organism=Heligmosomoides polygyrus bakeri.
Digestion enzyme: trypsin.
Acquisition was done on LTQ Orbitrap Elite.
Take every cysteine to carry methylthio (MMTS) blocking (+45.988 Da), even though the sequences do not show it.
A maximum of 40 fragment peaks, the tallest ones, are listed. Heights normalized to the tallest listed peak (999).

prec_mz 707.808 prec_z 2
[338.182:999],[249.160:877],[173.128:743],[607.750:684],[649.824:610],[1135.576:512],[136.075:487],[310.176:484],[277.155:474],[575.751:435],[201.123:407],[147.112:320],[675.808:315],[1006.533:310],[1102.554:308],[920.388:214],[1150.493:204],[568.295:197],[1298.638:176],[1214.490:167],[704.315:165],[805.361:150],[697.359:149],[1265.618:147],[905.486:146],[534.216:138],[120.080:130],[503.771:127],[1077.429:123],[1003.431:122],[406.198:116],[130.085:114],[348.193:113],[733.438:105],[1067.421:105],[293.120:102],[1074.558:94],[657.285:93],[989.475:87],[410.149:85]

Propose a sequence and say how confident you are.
{"TVFM[Oxidation]DTHNDYR": 0.99}

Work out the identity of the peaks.
- 120.080: immonium F
- 136.075: immonium Y
- 173.128: a2+
- 201.123: b2+
- 338.182: y2+
- 348.193: b3+
- 534.216: y8++
- 575.751: y9-CH4SO++
- 607.750: y9++
- 657.285: y10++
- 675.808: precursor-CH4SO++
- 704.315: y5+
- 805.361: y6+
- 920.388: y7+
- 1003.431: y8-CH4SO+
- 1067.421: y8+
- 1077.429: b9+
- 1150.493: y9-CH4SO+
- 1214.490: y9+
Likely co-fragmented peptide: IYETGDRPAVYK, charge 2, m/z 706.36; its peaks: y1+ 147.112, b2+ 277.155, y2+ 310.176, b3+ 406.198, y6+ 733.438, y8+ 905.486, y9+ 1006.533, b10+ 1102.554, y10+ 1135.576, b11+ 1265.618, y11+ 1298.638